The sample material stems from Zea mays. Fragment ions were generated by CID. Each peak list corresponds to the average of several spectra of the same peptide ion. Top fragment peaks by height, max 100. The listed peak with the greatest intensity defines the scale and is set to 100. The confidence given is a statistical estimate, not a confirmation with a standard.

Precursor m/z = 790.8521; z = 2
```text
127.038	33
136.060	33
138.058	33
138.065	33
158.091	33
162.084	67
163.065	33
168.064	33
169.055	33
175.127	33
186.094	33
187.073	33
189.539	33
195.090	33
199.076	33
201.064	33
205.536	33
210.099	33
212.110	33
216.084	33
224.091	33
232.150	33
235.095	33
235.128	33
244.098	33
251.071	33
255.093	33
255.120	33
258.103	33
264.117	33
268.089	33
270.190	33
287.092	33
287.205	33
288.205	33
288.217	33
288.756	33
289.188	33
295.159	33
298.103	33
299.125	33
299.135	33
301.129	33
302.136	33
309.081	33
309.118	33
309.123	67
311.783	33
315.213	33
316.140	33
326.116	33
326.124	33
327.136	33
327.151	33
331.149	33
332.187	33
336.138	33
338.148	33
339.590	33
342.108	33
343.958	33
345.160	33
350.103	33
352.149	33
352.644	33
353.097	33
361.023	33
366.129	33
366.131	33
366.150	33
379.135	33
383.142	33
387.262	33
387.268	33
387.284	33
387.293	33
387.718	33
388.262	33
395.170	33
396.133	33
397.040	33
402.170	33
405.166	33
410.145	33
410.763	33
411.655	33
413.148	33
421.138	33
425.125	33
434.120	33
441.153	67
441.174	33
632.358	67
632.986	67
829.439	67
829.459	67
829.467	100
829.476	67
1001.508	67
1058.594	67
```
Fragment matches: 288.205 (y2+), 387.268 (y3+), 632.358 (y6+), 187.073 (b2+), 258.103 (b3+), 402.170 (b5+), 158.091 (y1-NH3+), 270.190 (y2-H2O+), 829.459 (y9-CH4SO+), 1001.508 (y11-CH4SO+), 169.055 (b2-H2O+), 327.136 (b4-H2O+), 441.174 (b6-H2O+)
Peptide call: EGASGGGGDGGM(+15.99)SASVIR - probable
Mods: oxidation on M12
Molecular formula: C60H101N21O27S
Share of listed intensity explained: 14%
Residues whose order the peaks leave open: E1-G2, S4-G5, G6-M12, S13-S15, I17-R18